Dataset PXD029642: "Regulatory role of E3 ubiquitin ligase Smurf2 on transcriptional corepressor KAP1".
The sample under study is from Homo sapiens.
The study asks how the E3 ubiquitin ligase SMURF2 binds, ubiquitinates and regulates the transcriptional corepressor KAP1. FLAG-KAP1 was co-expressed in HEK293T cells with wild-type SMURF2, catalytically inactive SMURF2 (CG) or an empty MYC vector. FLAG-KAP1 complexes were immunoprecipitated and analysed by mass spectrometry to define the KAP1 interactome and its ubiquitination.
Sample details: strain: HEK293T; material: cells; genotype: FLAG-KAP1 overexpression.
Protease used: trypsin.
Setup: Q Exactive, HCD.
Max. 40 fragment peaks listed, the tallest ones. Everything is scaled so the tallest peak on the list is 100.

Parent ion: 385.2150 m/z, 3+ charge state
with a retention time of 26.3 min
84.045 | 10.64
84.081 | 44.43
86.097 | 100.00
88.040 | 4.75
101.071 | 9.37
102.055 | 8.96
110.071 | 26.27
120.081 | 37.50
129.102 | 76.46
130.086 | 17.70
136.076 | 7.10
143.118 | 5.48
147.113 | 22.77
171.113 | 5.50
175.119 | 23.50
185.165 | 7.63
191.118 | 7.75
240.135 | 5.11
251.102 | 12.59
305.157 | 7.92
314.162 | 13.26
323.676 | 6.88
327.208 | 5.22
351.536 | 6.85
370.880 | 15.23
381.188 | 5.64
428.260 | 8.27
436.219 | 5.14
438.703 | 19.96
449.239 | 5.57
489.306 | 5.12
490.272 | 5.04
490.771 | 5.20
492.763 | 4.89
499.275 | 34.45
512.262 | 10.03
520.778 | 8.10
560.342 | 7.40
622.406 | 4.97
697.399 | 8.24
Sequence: LGDK(+43.01)HATLQK, 60%; or (+43.01)-LGDKHATLQK, 25%
Protein: Transcription intermediary factor 1-beta (TRIM28, Q13263) | Taxon: Homo sapiens
Annotation for the leading candidate:
imm(L/I): 86.097
y1-H2O+: 129.102
imm(K-NH3): 84.081
imm(H): 110.071
y1+: 147.113
y1-NH3+: 130.086
imm(Q-NH3): 84.045
y9-NH3++: 512.262
imm(Q): 101.071
y6+: 697.399
y9++: 520.778
y5+: 560.342
b2+: 171.113
a2+: 143.118
y4+: 489.306
imm(D): 88.040